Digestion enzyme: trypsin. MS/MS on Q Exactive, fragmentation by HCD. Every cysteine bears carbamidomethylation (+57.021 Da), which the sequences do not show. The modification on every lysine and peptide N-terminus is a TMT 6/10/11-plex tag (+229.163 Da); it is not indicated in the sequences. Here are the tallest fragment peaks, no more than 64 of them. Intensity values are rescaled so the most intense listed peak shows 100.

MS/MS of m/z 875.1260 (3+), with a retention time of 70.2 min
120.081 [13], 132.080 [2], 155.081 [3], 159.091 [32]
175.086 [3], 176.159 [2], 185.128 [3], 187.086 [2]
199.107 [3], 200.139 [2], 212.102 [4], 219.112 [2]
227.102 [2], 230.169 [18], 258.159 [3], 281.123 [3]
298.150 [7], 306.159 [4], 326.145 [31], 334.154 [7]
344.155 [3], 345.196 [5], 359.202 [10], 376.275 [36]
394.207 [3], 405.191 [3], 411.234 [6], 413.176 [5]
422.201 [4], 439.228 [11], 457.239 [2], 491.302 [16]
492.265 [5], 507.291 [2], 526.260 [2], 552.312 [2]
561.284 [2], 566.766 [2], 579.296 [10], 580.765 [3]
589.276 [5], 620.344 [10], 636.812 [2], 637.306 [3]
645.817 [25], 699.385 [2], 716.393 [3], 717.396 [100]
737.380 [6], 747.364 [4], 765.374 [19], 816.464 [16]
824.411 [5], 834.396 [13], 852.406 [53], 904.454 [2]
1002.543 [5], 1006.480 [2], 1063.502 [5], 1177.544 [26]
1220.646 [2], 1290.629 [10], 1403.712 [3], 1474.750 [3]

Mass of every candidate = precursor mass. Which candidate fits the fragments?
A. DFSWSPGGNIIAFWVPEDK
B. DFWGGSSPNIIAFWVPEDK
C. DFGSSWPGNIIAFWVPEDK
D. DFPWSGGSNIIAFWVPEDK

Answer: A
Count of matched b and y ions: 19 for A, 15 for B, 16 for C and 15 for D.

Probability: 99%
Ion assignments: 376.275: y1 | 491.302: y2 | 620.344: y3 | 717.396: y4 | 359.202: y4²⁺ | 816.464: y5 | 1002.543: y6 | 1220.646: y8 | 345.196: b1 | 492.265: b2 | 579.296: b3 | 765.374: b4 | 852.406: b5 | 1006.480: b7 | 1063.502: b8 | 1177.544: b9 | 1290.629: b10 | 1403.712: b11 | 1474.750: b12 | 699.385: y4-H2O | 561.284: b3-H2O | 747.364: b4-H2O | 834.396: b5-H2O | 737.380: a4 | 824.411: a5 | 155.081: int PG | 185.128: int IA | 199.107: int PE-CO | 212.102: int PGG | 219.112: int AF | 227.102: int PE | 306.159: int FW-CO | 326.145: int PGGN | 334.154: int FW | 405.191: int AFW | 439.228: int PGGNI | 552.312: int PGGNII | 120.081: Imm-F | 159.091: Imm-W | 230.169: intact tag